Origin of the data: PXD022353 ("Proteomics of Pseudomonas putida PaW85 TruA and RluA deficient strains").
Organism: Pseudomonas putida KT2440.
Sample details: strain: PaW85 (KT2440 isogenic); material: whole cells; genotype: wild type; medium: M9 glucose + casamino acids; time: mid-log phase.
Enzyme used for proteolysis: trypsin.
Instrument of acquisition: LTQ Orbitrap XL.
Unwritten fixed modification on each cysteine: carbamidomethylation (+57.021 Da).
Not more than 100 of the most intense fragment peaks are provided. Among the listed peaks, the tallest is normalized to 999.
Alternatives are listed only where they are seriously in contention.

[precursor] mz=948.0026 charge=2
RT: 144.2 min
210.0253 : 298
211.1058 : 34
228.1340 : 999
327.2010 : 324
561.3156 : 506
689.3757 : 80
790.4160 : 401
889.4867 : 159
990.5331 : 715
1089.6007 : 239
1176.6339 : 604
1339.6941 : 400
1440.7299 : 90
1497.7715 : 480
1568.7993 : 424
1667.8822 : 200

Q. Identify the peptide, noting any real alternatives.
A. VQVAGTYSVTVTQPAAFR 99%

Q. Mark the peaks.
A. b(2)-NH3 211.11; b(2) 228.13; b(3) 327.20; y(5) 561.32; y(6) 689.38; y(7) 790.42; y(8) 889.49; y(9) 990.53; y(10) 1089.60; y(11) 1176.63; y(12) 1339.69; y(13) 1440.73; y(14) 1497.77; y(15) 1568.80; y(16) 1667.88

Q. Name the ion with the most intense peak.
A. Peak at m/z 228.1340, assigned b(2): the first 2 residues (VQ), charge 1+.

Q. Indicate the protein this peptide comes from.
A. AMP nucleosidase (amn, Q88DP5), residues 76 to 93.

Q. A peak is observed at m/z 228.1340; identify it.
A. m/z 228.1340, ion b(2), the first 2 residues (VQ), charge 1+.